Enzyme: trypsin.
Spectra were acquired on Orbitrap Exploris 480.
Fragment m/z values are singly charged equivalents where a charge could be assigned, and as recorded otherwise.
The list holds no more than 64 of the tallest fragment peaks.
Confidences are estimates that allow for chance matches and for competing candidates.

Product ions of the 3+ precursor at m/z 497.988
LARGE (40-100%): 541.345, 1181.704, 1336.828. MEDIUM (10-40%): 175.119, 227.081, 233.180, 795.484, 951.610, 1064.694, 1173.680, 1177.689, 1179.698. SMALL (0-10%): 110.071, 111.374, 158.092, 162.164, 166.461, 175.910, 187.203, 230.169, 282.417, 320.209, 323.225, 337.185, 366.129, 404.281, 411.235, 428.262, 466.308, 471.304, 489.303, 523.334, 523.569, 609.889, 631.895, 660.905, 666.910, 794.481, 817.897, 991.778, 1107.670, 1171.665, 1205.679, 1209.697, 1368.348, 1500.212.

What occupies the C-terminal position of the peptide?
That is arginine (R).

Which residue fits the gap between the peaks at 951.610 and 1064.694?
Between the peaks lies a gap of 113.084, matching leucine or isoleucine (L/I), for which the residue mass is 113.084.

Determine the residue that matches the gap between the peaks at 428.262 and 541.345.
Difference 113.083, in line with leucine or isoleucine (L/I) (residue mass 113.084).

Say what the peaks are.
175.119 y1
428.262 y4
541.345 y5
404.281 b1
951.610 b3
1064.694 b4
609.889 b6^2
158.092 y1-NH3
411.235 y4-NH3

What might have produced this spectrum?
[+304.2071]-VK[+304.2071]DLPGVR [high, 99%]

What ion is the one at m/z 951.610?
The annotation at m/z 951.610 is b3, which stands for the first 3 residues (VKD), charge 1+.